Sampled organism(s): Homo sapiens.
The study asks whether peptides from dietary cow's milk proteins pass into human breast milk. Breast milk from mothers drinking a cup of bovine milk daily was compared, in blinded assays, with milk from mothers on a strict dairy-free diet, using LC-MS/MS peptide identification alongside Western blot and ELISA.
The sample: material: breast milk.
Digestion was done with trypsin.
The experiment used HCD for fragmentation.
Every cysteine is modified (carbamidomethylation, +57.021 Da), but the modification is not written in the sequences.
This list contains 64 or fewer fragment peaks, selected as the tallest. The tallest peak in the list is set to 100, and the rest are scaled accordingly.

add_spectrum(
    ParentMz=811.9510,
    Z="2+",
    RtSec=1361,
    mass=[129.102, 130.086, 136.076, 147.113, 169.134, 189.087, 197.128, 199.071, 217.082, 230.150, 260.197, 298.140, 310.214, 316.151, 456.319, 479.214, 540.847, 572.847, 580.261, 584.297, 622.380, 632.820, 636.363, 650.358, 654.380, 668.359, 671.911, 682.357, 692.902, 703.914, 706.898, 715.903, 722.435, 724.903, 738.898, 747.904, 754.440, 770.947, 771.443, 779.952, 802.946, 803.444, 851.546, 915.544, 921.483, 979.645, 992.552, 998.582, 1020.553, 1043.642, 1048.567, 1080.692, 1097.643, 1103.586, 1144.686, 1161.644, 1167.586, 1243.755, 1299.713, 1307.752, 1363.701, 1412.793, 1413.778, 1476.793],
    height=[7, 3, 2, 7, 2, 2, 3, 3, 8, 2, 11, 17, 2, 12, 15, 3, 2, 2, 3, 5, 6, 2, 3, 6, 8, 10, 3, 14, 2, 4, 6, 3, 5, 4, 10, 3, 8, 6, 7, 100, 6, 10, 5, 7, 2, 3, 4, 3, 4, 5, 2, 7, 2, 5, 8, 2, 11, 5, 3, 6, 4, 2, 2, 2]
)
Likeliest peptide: DTVYTKGRVM(ox)PVLK, near certain, 99%
Modified residues: oxidation on M10
Molecular formula: C72H123N19O21S
Error: +0.8 ppm
Protein match: Beta-casein (CSN2, P05814)
Protein positions: 106-119
Precursor neutral mass: 1621.887 Da
Assigned peaks: 147.113 -> y1, 260.197 -> y2, 456.319 -> y4, 915.544 -> y8, 1043.642 -> y9, 1144.686 -> y10, 572.847 -> y10 2+, 1307.752 -> y11, 654.380 -> y11 2+, 703.914 -> y12 2+, 754.440 -> y13 2+, 217.082 -> b2, 316.151 -> b3, 479.214 -> b4, 580.261 -> b5, 921.483 -> b8, 1020.553 -> b9, 1167.586 -> b10, 584.297 -> b10 2+, 632.820 -> b11 2+, 1363.701 -> b12, 682.357 -> b12 2+, 1476.793 -> b13, 738.898 -> b13 2+, 129.102 -> y1-H2O, 130.086 -> y1-NH3, 851.546 -> y8-CH4SO, 979.645 -> y9-CH4SO, 1080.692 -> y10-CH4SO, 540.847 -> y10-CH4SO 2+, 1243.755 -> y11-CH4SO, 622.380 -> y11-CH4SO 2+, 671.911 -> y12-CH4SO 2+, 722.435 -> y13-CH4SO 2+, 199.071 -> b2-H2O, 298.140 -> b3-H2O, 1103.586 -> b10-CH4SO, 1299.713 -> b12-CH4SO, 1412.793 -> b13-CH4SO, 189.087 -> a2, 992.552 -> a9, 779.952 -> precursor-CH4SO 2+, 802.946 -> precursor-H2O 2+, 803.444 -> precursor-NH3 2+, 169.134 -> internal-PV-CO, 197.128 -> internal-PV, 230.150 -> internal-TK, 310.214 -> internal-PVL, 136.076 -> Imm-Y